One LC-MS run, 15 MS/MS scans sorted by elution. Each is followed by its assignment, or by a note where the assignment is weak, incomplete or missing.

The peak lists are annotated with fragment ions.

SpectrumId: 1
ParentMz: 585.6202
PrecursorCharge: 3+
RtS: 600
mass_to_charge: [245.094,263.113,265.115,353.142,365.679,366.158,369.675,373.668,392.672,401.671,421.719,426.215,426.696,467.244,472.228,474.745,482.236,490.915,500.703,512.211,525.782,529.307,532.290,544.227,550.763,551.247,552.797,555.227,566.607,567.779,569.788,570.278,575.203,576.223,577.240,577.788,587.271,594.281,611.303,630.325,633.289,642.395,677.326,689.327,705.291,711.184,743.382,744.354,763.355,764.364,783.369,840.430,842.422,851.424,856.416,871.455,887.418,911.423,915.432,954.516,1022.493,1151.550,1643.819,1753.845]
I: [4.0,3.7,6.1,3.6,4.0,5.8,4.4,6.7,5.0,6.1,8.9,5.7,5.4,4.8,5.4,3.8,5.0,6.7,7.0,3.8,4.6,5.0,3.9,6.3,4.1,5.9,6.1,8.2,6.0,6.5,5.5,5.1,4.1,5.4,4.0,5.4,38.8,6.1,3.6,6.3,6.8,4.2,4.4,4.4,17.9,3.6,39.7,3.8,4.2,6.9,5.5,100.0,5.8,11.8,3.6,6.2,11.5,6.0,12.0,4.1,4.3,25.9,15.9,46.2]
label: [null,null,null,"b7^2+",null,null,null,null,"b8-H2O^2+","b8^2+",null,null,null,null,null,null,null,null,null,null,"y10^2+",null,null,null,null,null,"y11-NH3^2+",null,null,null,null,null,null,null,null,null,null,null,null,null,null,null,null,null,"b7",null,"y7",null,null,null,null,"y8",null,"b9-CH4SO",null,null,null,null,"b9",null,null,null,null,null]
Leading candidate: GGEKDM[Oxidation]APLPGSSSIHR
ID confidence: good
Modifications: oxidation on M6
Mass error: -1.7 ppm
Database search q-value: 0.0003

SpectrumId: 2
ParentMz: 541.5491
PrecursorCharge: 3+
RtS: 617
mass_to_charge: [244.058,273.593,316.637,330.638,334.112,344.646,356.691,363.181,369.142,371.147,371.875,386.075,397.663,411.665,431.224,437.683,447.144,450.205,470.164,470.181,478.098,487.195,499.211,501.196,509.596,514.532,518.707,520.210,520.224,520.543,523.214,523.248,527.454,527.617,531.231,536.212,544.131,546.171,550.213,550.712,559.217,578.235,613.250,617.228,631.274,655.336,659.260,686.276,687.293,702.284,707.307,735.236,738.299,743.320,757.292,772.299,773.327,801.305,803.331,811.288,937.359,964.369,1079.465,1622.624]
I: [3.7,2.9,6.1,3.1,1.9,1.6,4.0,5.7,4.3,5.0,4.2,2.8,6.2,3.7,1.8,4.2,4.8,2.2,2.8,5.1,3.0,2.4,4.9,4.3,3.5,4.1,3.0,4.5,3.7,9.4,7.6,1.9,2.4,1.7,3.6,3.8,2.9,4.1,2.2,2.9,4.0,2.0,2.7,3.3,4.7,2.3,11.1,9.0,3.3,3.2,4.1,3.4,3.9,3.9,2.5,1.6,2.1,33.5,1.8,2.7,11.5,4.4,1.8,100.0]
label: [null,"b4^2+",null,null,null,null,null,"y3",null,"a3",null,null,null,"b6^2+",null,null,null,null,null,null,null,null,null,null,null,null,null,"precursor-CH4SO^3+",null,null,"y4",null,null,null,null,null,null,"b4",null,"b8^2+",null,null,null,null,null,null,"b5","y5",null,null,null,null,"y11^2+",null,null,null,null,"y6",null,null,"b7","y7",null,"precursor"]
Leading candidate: M[Oxidation]NHM[Oxidation]IYDYC[Carbamidomethyl]TDK
ID confidence: firm
Modifications: oxidation on M1, oxidation on M4 and carbamidomethylation on C9
Mass error: +2.7 ppm
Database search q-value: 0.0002

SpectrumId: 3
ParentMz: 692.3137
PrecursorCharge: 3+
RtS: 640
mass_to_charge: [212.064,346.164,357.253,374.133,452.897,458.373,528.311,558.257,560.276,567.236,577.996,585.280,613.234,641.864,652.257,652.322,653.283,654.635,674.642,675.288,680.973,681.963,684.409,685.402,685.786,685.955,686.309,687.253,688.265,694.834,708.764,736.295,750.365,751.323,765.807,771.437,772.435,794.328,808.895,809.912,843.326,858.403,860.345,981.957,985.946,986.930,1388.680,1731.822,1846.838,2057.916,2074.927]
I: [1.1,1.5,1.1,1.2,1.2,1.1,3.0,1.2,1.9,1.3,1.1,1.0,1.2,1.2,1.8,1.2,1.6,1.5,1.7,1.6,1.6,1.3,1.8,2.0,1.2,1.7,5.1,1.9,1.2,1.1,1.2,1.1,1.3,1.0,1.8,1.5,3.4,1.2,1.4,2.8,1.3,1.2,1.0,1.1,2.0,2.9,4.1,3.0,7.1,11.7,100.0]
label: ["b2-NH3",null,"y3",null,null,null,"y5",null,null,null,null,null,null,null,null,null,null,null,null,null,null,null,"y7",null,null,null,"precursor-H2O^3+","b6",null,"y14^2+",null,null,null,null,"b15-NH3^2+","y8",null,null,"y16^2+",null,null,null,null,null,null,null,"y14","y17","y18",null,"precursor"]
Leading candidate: NNDDEVSRDDGSSGVGNPIK
ID confidence: good
Modifications: none
Mass error: -0.3 ppm
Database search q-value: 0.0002

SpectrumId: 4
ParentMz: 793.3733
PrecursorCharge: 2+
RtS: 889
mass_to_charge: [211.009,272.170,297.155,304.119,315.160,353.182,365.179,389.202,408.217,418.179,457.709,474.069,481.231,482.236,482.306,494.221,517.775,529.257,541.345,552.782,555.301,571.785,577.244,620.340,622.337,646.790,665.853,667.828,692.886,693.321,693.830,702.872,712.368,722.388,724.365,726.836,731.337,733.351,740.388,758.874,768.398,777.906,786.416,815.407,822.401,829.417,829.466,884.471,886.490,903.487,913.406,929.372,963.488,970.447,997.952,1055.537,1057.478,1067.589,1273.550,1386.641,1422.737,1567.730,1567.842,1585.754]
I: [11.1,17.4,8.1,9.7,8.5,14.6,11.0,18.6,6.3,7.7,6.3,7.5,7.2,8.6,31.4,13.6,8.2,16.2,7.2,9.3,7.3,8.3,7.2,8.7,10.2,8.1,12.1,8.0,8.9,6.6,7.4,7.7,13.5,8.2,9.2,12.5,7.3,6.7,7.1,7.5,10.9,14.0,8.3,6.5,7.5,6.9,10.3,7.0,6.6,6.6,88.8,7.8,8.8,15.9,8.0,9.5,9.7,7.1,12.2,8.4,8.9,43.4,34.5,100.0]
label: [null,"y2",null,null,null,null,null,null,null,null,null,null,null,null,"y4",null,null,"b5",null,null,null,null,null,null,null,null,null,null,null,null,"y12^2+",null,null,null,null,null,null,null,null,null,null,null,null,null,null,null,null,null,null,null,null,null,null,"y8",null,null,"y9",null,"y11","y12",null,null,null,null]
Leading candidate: QALSESDEDEPLPR
ID confidence: good
Modifications: none
Mass error: +3.3 ppm
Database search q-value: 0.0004

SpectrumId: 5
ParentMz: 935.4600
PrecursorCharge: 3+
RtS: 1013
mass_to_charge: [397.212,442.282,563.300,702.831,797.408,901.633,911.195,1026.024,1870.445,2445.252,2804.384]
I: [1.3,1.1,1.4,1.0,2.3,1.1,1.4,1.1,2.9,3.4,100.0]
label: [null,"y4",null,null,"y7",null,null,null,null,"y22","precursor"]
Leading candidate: TEEPAVEVKPEEPSVEEKPEEPAVR
ID confidence: tentative

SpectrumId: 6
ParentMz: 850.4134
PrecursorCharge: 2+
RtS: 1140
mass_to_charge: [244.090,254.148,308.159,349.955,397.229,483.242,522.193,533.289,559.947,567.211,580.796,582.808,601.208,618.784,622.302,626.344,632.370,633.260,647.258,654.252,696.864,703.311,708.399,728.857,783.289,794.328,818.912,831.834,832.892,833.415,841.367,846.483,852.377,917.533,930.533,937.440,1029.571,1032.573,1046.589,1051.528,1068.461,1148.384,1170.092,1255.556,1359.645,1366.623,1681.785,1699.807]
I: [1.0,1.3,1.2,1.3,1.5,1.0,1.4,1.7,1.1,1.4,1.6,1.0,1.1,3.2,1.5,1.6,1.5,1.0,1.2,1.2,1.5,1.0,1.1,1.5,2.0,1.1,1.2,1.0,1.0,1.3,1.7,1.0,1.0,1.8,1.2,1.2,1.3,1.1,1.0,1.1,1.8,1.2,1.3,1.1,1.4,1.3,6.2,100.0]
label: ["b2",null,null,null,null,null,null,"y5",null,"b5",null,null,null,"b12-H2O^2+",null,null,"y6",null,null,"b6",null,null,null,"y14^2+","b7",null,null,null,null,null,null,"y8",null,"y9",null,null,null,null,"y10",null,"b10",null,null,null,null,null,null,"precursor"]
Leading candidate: NEGEHSEATIVSELGK
ID confidence: good
Modifications: none
Mass error: +3.6 ppm
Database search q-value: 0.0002

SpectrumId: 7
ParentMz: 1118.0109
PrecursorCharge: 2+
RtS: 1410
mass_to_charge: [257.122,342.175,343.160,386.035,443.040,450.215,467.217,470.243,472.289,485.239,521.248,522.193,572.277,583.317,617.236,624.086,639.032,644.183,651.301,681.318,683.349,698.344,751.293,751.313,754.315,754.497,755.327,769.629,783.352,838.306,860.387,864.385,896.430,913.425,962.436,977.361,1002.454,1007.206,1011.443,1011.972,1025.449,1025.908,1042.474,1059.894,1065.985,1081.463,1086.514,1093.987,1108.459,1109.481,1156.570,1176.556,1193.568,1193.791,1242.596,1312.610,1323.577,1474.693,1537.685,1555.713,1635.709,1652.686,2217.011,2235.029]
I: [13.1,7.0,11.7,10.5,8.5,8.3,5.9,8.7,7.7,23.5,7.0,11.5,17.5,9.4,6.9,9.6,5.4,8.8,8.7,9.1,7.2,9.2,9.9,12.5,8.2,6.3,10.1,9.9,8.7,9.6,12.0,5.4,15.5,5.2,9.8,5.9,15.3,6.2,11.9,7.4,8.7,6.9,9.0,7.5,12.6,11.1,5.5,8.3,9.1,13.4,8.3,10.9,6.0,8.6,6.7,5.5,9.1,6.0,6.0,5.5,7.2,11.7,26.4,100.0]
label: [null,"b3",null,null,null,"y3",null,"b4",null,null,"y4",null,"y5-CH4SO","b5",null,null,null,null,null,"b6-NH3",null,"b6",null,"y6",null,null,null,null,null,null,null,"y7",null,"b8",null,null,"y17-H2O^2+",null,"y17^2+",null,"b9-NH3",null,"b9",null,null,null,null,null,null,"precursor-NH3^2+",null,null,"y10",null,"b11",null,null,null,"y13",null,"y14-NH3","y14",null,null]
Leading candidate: NVQQLDSQEISEIDDAM[Oxidation]QR
ID confidence: firm
Modifications: oxidation on M17
Mass error: -2.2 ppm
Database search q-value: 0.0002

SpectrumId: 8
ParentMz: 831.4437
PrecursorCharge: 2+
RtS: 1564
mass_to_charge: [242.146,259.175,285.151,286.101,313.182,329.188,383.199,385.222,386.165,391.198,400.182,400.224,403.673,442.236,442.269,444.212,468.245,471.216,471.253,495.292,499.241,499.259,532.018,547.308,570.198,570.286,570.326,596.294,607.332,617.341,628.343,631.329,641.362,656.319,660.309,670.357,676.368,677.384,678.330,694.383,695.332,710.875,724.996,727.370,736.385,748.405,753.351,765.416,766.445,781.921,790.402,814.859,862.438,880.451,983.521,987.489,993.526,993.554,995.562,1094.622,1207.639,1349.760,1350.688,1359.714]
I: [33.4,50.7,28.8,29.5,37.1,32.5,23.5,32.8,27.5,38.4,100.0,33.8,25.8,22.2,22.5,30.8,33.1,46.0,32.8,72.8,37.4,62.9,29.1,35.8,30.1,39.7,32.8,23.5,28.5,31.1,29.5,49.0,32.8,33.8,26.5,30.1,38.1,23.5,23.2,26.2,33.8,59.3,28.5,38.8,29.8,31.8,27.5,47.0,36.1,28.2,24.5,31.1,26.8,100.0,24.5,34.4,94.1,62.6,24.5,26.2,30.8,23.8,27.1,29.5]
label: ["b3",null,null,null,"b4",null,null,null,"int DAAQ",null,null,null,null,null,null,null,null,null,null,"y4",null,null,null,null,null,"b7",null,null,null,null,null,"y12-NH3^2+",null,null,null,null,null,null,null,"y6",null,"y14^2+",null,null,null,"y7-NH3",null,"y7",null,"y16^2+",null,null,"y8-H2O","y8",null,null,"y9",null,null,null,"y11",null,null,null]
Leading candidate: VAAAAADVLDAAQKYGK
ID confidence: firm
Modifications: none
Mass error: -3.4 ppm
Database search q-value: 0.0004

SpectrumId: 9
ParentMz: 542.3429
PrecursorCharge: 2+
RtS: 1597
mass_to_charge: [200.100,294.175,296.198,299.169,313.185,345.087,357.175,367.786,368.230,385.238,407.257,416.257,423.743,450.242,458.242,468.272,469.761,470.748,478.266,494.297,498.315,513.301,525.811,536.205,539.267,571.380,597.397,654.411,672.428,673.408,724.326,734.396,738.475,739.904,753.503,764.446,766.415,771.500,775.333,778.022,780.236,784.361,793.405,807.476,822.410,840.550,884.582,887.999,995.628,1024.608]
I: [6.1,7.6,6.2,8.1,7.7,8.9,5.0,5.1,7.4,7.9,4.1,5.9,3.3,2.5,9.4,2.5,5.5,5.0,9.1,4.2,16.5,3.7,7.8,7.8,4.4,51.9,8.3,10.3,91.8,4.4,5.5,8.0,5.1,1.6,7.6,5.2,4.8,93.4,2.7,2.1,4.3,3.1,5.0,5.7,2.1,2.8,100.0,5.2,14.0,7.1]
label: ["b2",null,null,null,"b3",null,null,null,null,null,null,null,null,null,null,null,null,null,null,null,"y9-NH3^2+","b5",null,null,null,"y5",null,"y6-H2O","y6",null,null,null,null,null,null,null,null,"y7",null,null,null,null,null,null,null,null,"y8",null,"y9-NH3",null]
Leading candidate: AQIVTPTLLK
ID confidence: good
Modifications: none
Mass error: +1.2 ppm
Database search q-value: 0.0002

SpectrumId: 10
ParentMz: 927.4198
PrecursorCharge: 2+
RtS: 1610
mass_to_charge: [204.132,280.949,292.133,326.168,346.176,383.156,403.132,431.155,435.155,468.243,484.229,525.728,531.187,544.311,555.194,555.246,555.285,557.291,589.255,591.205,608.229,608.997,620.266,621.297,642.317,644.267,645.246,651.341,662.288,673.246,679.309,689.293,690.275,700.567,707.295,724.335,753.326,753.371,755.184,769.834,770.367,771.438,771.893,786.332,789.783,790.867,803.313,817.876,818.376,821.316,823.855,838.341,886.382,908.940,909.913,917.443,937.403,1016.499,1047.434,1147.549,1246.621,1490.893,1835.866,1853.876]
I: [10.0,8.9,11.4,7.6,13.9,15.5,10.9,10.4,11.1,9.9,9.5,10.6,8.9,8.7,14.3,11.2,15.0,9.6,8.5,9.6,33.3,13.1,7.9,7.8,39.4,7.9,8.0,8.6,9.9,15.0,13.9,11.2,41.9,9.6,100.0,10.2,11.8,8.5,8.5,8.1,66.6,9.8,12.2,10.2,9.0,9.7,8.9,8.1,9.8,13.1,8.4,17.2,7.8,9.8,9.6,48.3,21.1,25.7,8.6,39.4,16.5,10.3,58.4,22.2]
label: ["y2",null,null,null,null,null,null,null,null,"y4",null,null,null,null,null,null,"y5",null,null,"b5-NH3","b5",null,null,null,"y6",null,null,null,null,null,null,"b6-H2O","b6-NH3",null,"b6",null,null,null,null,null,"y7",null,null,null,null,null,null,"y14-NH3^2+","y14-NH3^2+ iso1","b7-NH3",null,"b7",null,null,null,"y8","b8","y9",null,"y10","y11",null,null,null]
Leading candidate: SDYQNVMVFQSSTYGK
ID confidence: firm
Modifications: none
Mass error: -2.8 ppm
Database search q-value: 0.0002

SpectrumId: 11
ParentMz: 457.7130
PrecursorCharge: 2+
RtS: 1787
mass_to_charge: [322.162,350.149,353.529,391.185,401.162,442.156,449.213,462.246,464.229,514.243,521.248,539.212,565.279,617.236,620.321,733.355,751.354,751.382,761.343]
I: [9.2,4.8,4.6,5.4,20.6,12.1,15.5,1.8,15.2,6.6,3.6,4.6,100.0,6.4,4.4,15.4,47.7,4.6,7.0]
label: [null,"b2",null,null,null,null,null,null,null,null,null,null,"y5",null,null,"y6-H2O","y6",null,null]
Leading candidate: YWGSM[Oxidation]VR
ID confidence: good
Modifications: oxidation on M5
Mass error: -0.2 ppm
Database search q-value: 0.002

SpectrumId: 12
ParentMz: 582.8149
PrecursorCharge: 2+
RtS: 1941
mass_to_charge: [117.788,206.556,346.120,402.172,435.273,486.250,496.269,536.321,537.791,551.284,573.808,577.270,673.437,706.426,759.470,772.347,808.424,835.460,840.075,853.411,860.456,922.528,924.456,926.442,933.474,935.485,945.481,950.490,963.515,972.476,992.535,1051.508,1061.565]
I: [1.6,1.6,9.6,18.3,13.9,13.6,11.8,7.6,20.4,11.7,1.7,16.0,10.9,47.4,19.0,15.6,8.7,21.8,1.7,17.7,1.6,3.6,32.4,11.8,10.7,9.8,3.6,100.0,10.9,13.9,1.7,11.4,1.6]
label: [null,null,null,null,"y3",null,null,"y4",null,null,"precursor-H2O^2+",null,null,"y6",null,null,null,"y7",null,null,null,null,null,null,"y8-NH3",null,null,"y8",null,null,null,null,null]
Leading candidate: TLDEGLTFIR
ID confidence: firm
Modifications: none
Mass error: -2.9 ppm
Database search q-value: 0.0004

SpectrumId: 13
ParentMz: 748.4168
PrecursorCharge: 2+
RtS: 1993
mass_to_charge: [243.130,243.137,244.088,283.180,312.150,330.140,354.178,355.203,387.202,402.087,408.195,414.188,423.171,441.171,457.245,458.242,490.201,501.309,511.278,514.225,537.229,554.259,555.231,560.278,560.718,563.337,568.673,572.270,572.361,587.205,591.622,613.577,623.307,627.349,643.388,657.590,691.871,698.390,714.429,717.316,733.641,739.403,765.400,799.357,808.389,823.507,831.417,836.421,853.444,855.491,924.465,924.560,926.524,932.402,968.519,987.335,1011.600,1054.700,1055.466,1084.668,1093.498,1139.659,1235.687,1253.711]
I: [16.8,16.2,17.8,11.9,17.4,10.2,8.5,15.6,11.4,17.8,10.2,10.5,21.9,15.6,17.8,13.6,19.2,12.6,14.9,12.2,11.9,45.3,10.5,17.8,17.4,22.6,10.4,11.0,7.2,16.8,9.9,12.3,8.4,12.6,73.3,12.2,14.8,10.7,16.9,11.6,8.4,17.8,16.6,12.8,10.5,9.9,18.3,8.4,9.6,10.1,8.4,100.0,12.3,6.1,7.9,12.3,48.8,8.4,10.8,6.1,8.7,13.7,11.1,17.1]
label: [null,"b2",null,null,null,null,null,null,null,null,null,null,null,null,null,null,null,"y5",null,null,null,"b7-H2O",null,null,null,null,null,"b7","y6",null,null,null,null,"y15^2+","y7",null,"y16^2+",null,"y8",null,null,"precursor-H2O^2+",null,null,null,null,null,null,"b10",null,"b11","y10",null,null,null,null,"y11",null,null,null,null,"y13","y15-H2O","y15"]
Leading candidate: LEGGGASPLAAAAAIAR
ID confidence: firm
Modifications: none
Mass error: +2.4 ppm
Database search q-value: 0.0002

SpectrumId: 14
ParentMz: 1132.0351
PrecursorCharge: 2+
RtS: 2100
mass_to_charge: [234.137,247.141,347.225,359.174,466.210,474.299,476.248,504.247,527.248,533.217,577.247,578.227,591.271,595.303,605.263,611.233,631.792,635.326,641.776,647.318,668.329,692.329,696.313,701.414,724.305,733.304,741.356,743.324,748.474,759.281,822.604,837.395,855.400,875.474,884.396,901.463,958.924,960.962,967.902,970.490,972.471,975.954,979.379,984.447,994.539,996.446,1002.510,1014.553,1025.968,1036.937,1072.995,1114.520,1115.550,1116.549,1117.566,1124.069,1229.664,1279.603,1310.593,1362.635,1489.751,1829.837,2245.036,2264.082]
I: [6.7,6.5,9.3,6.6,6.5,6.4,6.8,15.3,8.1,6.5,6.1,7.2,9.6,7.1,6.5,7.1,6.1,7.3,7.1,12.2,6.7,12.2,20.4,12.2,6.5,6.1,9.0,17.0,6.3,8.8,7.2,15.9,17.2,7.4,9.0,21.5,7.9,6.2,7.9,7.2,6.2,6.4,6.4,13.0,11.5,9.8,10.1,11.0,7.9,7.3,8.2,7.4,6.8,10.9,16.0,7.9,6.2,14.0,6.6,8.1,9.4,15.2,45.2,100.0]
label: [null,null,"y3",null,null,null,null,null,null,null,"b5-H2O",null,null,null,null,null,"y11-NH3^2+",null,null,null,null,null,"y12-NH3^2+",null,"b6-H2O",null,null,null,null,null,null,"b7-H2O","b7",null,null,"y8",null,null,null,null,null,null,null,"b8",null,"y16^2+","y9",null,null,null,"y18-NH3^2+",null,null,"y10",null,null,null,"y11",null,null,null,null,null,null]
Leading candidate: TLGYC[Carbamidomethyl]FIEYNTPQEAELSK
ID confidence: good
Modifications: carbamidomethylation on C5
Mass error: +1.9 ppm
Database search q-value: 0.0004

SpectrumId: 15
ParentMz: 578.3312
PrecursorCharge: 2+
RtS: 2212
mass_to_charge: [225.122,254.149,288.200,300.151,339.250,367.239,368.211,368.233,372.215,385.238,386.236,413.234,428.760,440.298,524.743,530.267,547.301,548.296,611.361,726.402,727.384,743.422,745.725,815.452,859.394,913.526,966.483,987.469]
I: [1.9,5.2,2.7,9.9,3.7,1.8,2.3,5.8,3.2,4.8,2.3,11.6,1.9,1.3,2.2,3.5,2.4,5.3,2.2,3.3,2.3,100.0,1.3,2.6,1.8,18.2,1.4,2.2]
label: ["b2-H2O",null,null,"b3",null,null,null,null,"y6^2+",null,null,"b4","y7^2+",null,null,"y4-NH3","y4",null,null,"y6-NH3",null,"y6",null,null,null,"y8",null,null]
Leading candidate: ELGIPVPFQR
ID confidence: good
Modifications: none
Mass error: +2.6 ppm
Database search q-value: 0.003

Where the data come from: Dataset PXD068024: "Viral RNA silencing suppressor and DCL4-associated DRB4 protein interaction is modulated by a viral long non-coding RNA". Taxonomy: Nicotiana benthamiana. Sample details: material: leaf; treatment: TurboID-EYFP-p14 (bait); extract: streptavidin enrichment of biotinylated proteins; dose: 200 µM biotin; time: 40 h post-infiltration plus 6 h biotin; method: timsTOF Pro 2, DDA. The protein sample was treated with trypsin for digestion.